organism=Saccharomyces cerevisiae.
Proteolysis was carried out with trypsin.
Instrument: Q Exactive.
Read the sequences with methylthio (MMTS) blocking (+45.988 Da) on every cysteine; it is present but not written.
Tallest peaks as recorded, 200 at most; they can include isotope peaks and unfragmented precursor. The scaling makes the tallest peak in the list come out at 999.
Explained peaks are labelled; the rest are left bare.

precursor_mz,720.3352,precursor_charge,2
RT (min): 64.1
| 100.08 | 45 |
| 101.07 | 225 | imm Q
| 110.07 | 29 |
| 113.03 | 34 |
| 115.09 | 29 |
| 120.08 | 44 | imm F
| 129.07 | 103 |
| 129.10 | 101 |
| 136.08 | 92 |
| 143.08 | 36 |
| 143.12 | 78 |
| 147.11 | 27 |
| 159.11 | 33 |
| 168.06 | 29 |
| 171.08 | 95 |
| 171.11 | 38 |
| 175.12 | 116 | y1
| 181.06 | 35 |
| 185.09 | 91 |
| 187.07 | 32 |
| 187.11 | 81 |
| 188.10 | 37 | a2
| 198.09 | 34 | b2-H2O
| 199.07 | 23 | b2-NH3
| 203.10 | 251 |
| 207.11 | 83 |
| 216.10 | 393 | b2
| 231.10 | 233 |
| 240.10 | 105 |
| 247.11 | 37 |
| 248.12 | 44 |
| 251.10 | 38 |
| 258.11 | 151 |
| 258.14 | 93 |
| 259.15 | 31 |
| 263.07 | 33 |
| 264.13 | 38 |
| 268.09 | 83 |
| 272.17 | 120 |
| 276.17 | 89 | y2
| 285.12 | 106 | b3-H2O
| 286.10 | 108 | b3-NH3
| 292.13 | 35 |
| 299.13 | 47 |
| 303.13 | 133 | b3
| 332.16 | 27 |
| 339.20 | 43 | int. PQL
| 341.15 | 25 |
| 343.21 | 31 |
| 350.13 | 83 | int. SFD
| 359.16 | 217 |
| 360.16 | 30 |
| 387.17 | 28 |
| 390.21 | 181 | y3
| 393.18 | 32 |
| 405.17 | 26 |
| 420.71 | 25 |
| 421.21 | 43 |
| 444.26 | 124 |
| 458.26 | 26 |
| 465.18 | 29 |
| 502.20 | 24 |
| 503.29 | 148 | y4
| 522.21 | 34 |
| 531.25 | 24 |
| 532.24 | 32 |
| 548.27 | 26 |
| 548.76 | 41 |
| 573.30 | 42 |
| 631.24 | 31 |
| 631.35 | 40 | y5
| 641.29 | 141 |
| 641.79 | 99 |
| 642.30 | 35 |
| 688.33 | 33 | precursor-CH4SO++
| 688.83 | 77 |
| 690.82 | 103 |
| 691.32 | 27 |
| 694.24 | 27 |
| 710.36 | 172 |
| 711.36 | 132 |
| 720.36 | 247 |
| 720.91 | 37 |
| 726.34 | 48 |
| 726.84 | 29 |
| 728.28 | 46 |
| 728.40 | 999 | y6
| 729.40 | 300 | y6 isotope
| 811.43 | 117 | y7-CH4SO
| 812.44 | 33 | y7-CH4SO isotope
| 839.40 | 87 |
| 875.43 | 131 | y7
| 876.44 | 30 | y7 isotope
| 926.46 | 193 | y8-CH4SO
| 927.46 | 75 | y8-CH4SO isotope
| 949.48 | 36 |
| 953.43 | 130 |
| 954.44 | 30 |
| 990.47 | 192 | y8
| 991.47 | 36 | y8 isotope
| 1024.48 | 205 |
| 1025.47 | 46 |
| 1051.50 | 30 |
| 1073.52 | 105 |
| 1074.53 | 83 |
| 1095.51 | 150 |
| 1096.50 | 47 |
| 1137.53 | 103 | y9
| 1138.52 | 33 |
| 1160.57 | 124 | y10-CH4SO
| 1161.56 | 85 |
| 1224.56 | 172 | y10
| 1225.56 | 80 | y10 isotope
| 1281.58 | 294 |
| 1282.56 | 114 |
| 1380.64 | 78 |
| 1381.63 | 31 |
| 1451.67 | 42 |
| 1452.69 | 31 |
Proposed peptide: TNSFDM[Oxidation]PQLNTR
Chance of being right: 0.99
Calculated mass: 1438.6511 Da
Matched intensity: 42%
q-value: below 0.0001
Measured neutral mass: 1438.656 Da
Order not fixed by the main ion series: T1-N2